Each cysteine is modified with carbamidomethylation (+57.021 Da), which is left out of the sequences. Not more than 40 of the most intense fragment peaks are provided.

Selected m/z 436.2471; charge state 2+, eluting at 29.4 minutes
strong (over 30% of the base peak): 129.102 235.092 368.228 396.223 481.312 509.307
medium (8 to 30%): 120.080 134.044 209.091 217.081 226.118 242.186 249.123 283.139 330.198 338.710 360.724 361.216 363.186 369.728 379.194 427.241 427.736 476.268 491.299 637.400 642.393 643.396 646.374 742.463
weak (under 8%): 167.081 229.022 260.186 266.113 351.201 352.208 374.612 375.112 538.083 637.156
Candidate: KN[Ammonia-loss]GIIKTD (favoured, 75%)
Ion assignments: a5 at 481.31 | y2 at 235.09 | b4 at 396.22 | a4 at 368.23 | b5 at 509.31 | precursor-NH3 2+ at 427.74 | b7 2+ at 369.73 | y3 at 363.19 | b6 at 637.40 | b2-NH3 at 209.09 | y2-H2O at 217.08 | b7-NH3 2+ at 361.22 | precursor-H2O 2+ at 427.24 | internal IK at 242.19 | b3 at 283.14 | y4 at 476.27 | y6 at 646.37 | b7-H2O 2+ at 360.72 | y1 at 134.04 | b4-NH3 at 379.19 | b5-H2O at 491.30 | b2 at 226.12 | b3-NH3 at 266.11

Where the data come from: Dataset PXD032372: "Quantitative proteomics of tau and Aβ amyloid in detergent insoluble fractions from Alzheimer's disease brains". The material is from Homo sapiens. Sample conditions: material: frontal cortex; clinical group: Alzheimer's disease. Digestion: Lys-N. Instrument: Orbitrap Eclipse (fragmentation by HCD).